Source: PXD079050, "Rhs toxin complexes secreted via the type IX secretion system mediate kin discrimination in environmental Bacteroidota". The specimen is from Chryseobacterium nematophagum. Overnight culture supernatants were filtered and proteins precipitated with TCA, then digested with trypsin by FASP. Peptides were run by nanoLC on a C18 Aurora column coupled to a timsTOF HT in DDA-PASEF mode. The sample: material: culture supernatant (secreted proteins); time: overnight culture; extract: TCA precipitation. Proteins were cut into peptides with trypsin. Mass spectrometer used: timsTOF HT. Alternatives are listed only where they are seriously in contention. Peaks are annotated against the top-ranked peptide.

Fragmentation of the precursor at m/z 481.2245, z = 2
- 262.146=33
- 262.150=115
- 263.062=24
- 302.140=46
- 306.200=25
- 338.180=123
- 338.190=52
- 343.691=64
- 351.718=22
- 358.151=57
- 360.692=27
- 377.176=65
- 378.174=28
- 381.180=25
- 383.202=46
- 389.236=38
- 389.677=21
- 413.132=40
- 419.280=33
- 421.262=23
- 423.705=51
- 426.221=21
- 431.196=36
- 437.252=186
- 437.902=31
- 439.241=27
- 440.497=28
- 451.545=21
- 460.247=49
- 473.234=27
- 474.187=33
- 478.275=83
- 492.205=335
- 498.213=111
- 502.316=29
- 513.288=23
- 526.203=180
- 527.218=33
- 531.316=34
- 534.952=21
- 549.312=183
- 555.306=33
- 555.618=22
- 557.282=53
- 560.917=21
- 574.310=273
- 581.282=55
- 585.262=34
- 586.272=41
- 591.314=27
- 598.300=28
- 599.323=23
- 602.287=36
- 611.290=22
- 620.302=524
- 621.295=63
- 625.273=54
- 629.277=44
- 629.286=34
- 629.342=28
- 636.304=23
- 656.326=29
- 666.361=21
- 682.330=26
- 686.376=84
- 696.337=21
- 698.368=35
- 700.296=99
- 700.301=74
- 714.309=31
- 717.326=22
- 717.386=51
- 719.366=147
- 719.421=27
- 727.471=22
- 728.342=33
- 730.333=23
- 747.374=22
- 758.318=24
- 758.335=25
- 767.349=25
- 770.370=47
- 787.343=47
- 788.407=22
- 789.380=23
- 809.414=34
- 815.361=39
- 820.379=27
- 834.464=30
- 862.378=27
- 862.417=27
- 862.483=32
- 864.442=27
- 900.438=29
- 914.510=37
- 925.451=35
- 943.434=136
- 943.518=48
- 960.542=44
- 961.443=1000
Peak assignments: y2 +SR = 262.15 | y3 +D = 377.18 | y4 +D = 492.21 | y5 +K = 620.30 | y6 +V = 719.37 | b5 = 585.26 | b6 +D = 700.30 | y4-18 = 474.19 | y5-18 = 602.29 | y5-17^2+ = 302.14 | p = 961.44
Best candidate: (-17.03)-QMVKDDSR
Posterior probability: 99%
Explained intensity: 38%
Cleavages seen: 5 of 7
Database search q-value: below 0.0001
Precursor neutral mass: 960.434 Da